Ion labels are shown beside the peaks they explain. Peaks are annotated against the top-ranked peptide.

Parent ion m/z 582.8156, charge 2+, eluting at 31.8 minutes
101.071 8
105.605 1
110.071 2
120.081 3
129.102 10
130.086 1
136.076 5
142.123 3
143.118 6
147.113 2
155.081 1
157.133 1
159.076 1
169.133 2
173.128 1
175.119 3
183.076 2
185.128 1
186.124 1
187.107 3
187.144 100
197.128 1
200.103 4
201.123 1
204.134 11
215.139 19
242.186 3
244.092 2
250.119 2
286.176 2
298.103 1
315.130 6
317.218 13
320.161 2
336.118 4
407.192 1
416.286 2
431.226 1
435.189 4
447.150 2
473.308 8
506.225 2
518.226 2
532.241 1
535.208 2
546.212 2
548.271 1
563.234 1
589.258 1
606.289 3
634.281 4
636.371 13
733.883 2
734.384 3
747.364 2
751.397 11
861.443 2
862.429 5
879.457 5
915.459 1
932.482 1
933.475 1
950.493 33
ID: no confident match
Neutral mass: 1163.617 Da

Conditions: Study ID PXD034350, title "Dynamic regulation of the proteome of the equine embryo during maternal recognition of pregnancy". The specimen is from Equus caballus. Sample details: material: embryo (conceptus). Digested with trypsin. Data were collected with HCD fragmentation on Q Exactive HF.